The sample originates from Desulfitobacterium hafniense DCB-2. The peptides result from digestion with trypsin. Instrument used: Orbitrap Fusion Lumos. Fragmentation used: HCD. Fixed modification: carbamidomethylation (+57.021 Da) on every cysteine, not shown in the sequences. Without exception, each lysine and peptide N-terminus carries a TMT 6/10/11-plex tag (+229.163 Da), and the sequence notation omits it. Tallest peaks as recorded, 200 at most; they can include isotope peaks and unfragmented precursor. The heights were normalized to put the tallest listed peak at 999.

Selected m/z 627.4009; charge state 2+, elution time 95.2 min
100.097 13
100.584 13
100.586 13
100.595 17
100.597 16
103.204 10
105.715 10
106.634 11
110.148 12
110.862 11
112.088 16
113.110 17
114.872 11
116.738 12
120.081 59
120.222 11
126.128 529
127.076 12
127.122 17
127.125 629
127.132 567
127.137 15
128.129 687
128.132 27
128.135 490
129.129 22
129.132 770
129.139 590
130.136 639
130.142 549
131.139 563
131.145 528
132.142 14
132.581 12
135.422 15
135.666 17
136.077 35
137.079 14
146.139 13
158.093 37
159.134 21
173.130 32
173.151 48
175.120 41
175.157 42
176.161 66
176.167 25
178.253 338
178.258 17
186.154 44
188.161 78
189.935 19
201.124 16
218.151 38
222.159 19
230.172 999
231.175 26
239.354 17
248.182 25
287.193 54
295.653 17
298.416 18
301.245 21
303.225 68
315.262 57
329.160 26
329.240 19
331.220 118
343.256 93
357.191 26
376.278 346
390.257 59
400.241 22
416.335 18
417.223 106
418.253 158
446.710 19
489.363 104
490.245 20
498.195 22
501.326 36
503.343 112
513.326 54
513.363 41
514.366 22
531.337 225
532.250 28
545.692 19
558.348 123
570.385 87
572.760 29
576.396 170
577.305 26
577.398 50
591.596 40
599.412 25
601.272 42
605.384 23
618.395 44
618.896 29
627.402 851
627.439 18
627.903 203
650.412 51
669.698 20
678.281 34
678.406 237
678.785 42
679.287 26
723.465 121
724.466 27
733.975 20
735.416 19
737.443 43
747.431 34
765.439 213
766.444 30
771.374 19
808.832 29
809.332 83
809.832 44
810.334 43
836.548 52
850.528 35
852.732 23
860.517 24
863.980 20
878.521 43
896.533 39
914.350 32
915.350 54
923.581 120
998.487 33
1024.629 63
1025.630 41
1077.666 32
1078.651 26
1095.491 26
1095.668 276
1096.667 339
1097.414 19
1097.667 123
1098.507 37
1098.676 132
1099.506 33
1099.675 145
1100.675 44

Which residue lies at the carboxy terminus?
Lysine [K].

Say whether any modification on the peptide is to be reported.
No, there is none to report.

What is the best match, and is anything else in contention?
TSLFSIK, probability 99%

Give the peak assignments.
120.081	imm. F
126.128	reporter
127.122	reporter
127.125	reporter
127.132	reporter
127.137	reporter
128.129	reporter
128.132	reporter
128.135	reporter
129.129	reporter
129.132	reporter
129.139	reporter
130.136	reporter
130.142	reporter
131.139	reporter
131.145	reporter
132.142	reporter M+1
230.172	whole tag
231.175	whole tag M+1
303.225	a1
331.220	b1
376.278	y1
390.257	a2
400.241	b2-H2O
418.253	b2
489.363	y2
503.343	a3
513.326	b3-H2O
531.337	b3
576.396	y3
577.398	y3 M+1
618.395	prec-H2O²⁺
618.896	prec-H2O²⁺ M+1
627.402	prec²⁺
627.903	prec²⁺ M+1
650.412	a4
678.406	b4
723.465	y4
724.466	y4 M+1
737.443	a5
747.431	b5-H2O
765.439	b5
766.444	b5 M+1
836.548	y5
850.528	a6
860.517	b6-H2O
878.521	b6
923.581	y6

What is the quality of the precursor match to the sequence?
The calculated value is m/z 627.3971, and the resulting error is +6.0 ppm.

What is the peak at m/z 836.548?
The identity of the m/z 836.548 peak is y5: the last 5 residues (LFSIK), charge 1+.

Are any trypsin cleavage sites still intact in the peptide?
None were missed.

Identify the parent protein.
Transcriptional regulator, GntR family (Dhaf_1606, B8FPD0), residues 166 to 172.